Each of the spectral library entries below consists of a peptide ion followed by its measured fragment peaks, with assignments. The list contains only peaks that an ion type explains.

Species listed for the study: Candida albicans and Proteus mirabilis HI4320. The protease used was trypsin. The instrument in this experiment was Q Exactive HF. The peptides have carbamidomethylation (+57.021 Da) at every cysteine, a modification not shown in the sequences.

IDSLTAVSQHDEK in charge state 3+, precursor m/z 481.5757
[129.103]=999 (y1-H2O)
[130.087]=539 (y1-NH3)
[147.113]=504 (y1)
[201.123]=939 (a2)
[229.117]=581 (b2)
[258.145]=323 (y2-H2O)
[272.159]=170 (int. TAV)
[276.156]=316 (y2)
[298.140]=496 (b3-H2O)
[316.151]=159 (b3)
[353.157]=167 (int. SQH)
[364.126]=218 (int. HDE-H2O)
[382.136]=245 (int. HDE)
[391.181]=318 (y3)
[468.183]=340 (int. SQHD)
[528.239]=673 (y4)
[638.293]=328 (y5-H2O)
[743.333]=887 (y6)
[842.401]=455 (y7)
[913.432]=372 (y8)
[1014.486]=309 (y9)
Reliability: 0.99